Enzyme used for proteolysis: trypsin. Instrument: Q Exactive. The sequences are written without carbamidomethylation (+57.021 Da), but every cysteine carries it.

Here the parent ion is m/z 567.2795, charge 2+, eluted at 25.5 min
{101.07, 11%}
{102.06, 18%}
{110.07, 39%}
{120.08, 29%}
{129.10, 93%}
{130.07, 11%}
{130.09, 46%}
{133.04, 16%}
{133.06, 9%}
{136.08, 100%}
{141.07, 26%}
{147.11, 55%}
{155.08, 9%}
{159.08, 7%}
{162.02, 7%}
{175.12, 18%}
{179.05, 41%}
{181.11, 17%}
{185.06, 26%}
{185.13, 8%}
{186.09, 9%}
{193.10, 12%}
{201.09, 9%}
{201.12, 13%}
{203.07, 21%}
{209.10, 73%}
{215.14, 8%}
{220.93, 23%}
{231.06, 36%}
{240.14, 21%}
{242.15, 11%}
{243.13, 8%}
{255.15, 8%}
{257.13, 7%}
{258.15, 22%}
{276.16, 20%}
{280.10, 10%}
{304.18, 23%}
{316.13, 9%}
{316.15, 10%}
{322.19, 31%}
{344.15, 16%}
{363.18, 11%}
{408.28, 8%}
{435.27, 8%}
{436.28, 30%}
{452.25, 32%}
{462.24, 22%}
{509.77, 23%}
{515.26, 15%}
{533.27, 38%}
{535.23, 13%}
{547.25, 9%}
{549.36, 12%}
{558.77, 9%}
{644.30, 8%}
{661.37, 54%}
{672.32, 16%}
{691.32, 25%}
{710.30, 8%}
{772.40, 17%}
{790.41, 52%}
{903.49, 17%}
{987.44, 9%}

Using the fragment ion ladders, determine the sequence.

Neutral mass 1132.544 Da (precursor m/z 567.2795, 2+).

y ions in order from the C-terminus, measured from water plus a proton (19.018):
y1 147.11: +128.09 = K
y2 276.16: +129.05 = E
y3 462.24: +186.08 = W
y4 533.27: +71.03 = A
y5 661.37: +128.10 = K
y6 790.41: +129.04 = E
y7 903.49: +113.08 = L/I
Subtracting the last y ion from MH+: 230.06 = possibly D + D

The b series is read from the N-terminus and starts from a proton (1.007):
b2 231.06: +230.05 = possibly D + D
b3 344.15: +113.09 = L/I
b? 672.32: +328.17 = a gap, left open
b? 987.44: +315.12 = perhaps E + W (order unknown)
Mass difference, last b ion to MH+ minus H2O: 128.10 = K

So far the sequence reads [230.05]LEKAWEK, with masses in place of the unread parts. L stands for leucine or isoleucine, which have the same mass.

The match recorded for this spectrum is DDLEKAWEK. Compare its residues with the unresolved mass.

- DD: calculated 230.054, observed 230.05
Total: 1132.540 Da calculated, 1132.544 Da from the precursor.

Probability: 0.99
Identified fragments:
- immonium E, 102.06
- y1-H2O+, 129.10
- y1-NH3+, 130.09
- y1+, 147.11
- a2+, 203.07
- b2+, 231.06
- y2-H2O+, 258.15
- y2+, 276.16
- a3+, 316.15
- b3+, 344.15
- y7++, 452.25
- y3+, 462.24
- y8++, 509.77
- y4-H2O+, 515.26
- y4+, 533.27
- precursor-NH3++, 558.77
- y5+, 661.37
- b6+, 672.32
- y6-H2O+, 772.40
- y6+, 790.41
- y7+, 903.49
- b8+, 987.44